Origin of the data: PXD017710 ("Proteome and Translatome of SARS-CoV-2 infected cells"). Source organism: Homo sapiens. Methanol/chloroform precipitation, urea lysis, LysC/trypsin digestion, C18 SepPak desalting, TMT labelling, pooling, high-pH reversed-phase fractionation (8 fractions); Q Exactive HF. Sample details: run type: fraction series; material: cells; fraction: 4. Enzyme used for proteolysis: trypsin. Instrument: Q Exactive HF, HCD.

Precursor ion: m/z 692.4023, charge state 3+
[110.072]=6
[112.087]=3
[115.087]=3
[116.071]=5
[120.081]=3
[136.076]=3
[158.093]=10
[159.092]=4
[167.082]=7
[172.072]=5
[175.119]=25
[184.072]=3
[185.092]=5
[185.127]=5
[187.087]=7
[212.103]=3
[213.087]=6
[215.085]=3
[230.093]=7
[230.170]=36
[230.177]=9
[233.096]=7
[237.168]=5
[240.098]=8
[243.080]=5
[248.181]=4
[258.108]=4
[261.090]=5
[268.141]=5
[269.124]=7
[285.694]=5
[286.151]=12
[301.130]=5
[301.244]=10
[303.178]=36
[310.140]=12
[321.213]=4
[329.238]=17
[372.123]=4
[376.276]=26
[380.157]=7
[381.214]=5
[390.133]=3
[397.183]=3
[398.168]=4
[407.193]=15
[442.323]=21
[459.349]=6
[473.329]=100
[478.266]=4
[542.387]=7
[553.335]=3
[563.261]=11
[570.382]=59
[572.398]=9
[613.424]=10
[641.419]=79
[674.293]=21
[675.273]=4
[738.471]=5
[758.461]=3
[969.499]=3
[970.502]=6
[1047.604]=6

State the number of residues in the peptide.
It has 16 residues.

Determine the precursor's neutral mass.
Result 2074.185 Da; calc: (m/z − 1.00728) × 3.

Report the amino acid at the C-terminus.
It is lysine (K).

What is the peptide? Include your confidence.
(+229.16)-VLQAPPPDVGNGEVPK(+229.16)
Posterior probability: 0.99

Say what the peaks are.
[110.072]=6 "n/a"
[112.087]=3 "n/a"
[115.087]=3 "n/a"
[116.071]=5 "n/a"
[120.081]=3 "n/a"
[136.076]=3 "n/a"
[158.093]=10 "n/a"
[159.092]=4 "n/a"
[167.082]=7 "n/a"
[172.072]=5 "int. GN"
[175.119]=25 "n/a"
[184.072]=3 "n/a"
[185.092]=5 "int. PD-CO"
[185.127]=5 "n/a"
[187.087]=7 "n/a"
[212.103]=3 "n/a"
[213.087]=6 "int. PD"
[215.085]=3 "n/a"
[230.093]=7 "n/a"
[230.170]=36 "tag ion"
[230.177]=9 "n/a"
[233.096]=7 "n/a"
[237.168]=5 "y(2) 2+"
[240.098]=8 "n/a"
[243.080]=5 "n/a"
[248.181]=4 "n/a"
[258.108]=4 "n/a"
[261.090]=5 "n/a"
[268.141]=5 "n/a"
[269.124]=7 "n/a"
[285.694]=5 "n/a"
[286.151]=12 "n/a"
[301.130]=5 "n/a"
[301.244]=10 "a(1)"
[303.178]=36 "n/a"
[310.140]=12 "int. PPD"
[321.213]=4 "n/a"
[329.238]=17 "b(1)"
[372.123]=4 "n/a"
[376.276]=26 "y(1)"
[380.157]=7 "n/a"
[381.214]=5 "n/a"
[390.133]=3 "n/a"
[397.183]=3 "n/a"
[398.168]=4 "n/a"
[407.193]=15 "int. PPPD"
[442.323]=21 "b(2)"
[459.349]=6 "n/a"
[473.329]=100 "y(2)"
[478.266]=4 "n/a"
[542.387]=7 "a(3)"
[553.335]=3 "n/a"
[563.261]=11 "n/a"
[570.382]=59 "b(3)"
[572.398]=9 "y(3)"
[613.424]=10 "a(4)"
[641.419]=79 "b(4)"
[674.293]=21 "n/a"
[675.273]=4 "n/a"
[738.471]=5 "b(5)"
[758.461]=3 "y(5)"
[969.499]=3 "n/a"
[970.502]=6 "n/a"
[1047.604]=6 "b(8)"

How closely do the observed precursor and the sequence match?
Using the theoretical m/z of 692.4016, one obtains an error of +1.1 ppm.

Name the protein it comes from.
Remodeling and spacing factor 1 (RSF1, Q96T23), residues 50 to 65.

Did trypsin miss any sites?
No, none.

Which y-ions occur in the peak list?
y1, y2, y3 and y5.